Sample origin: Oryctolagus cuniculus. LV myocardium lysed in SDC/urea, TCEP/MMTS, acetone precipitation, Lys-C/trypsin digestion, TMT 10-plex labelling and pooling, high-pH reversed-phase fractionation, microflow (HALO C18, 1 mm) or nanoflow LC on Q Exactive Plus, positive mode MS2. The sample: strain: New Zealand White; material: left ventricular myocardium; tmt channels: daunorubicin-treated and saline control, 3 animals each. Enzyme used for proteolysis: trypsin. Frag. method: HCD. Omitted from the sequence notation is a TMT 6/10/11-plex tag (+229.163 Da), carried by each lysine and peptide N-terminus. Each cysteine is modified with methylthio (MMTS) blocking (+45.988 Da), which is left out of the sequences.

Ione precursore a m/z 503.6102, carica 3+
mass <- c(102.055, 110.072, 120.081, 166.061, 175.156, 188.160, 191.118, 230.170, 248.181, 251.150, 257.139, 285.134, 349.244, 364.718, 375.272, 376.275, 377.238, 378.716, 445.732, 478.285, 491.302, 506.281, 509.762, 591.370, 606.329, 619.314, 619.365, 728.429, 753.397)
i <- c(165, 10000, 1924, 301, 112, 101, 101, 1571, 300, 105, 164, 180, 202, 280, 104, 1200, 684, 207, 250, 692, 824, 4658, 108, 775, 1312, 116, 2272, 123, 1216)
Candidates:
  FEIHFDDK (99%)
Mods: only the fixed ones | Calculated monoisotopic mass: 1507.8077 Da | Precursor mass error: +0.7 ppm | Matched intensity: 95% | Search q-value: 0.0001
Ion assignments: 376.275 [y1]; 491.302 [y2]; 606.329 [y3]; 753.397 [y4]; 445.732 [y5^2]; 377.238 [b1]; 506.281 [b2]; 619.365 [b3]; 378.716 [b4^2]; 509.762 [b6^2]; 349.244 [a1]; 478.285 [a2]; 591.370 [a3]; 251.150 [internal IH]; 257.139 [internal HF-CO]; 285.134 [internal HF]; 102.055 [imm E]; 110.072 [imm H]; 120.081 [imm F]; 230.170 [intact tag]